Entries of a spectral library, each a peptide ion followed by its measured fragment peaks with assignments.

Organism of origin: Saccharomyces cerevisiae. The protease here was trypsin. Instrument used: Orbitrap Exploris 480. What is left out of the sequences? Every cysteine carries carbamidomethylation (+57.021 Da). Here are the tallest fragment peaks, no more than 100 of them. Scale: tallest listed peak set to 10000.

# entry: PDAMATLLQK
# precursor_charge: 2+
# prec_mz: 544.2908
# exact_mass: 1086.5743
"质荷比","相对强度","归属"
"102.055","453",""
"114.507","467",""
"129.102","1540","y1-H2O"
"129.725","441",""
"130.086","458","y1-NH3"
"136.076","1057",""
"137.261","417",""
"141.102","920",""
"147.113","1264","y1"
"159.076","795",""
"164.070","1810",""
"169.097","475",""
"171.612","435",""
"174.995","468",""
"175.119","2037",""
"181.097","10000",""
"185.092","4540","a2"
"186.124","963",""
"197.130","723",""
"201.123","2585",""
"212.993","1790",""
"213.087","7531","b2"
"215.139","859",""
"217.738","514",""
"218.150","1594",""
"230.113","1219",""
"271.129","798",""
"275.170","469","y2"
"284.124","2723","b3"
"285.123","494",""
"302.359","907",""
"325.154","562",""
"371.157","770",""
"387.277","532",""
"403.267","2636",""
"468.753","609",""
"502.336","1416",""
"521.774","723",""
"561.921","660",""
"630.394","628",""
"658.356","714",""
"717.426","2969",""
"729.385","759",""
"730.382","765",""
"746.379","2020",""
"804.460","3878","y7"
"845.411","531",""
"859.436","916",""
"875.496","5616","y8"
"972.517","581","y9-H2O"
"990.520","5355","y9"
//
Estimated confidence: 90%

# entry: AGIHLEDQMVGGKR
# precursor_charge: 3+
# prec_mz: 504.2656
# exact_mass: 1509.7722
"质荷比","相对强度","归属"
"101.071","699","a2"
"102.056","186","Imm-E"
"104.053","997","Imm-M"
"110.072","399","Imm-H"
"119.050","435",""
"129.103","877",""
"136.076","10000",""
"145.938","136",""
"147.045","234",""
"149.046","282",""
"158.092","135","y1-NH3"
"167.056","514",""
"175.119","1519","y1"
"181.097","295",""
"199.072","153",""
"202.087","163",""
"240.099","222",""
"247.109","629",""
"254.116","140",""
"265.118","1461",""
"275.103","547",""
"281.052","250",""
"292.131","399",""
"293.111","721",""
"298.425","139",""
"299.061","1065",""
"299.140","1733",""
"300.062","1227",""
"302.335","204",""
"302.376","341",""
"303.214","1050","y2"
"325.973","135",""
"327.134","260",""
"345.979","246",""
"360.029","208",""
"360.236","208","y3"
"377.197","158",""
"379.212","385","b4"
"380.840","169",""
"400.232","267","y4-NH3"
"403.162","276",""
"415.039","214",""
"416.038","521",""
"417.256","3259","y4"
"432.259","280",""
"436.734","442",""
"437.232","688",""
"492.291","316","b5"
"510.259","300","y9^2"
"516.326","1957","y5"
"527.275","252",""
"527.772","287",""
"539.256","178","b10-NH3^2"
"545.343","624",""
"583.293","506",""
"592.303","412",""
"621.333","244","b6"
"647.368","489","y6"
"673.831","153",""
"675.385","404",""
"736.369","602","b7"
"753.388","517",""
"761.413","848",""
"762.420","1713",""
"864.421","1225","b8"
"872.457","184",""
"873.461","428",""
"874.450","298",""
"889.484","274",""
"890.469","677",""
"995.443","321",""
"1019.493","163","y9"
"1053.550","338",""
"1054.550","562",""
"1188.375","161",""
//
Estimated confidence: 99%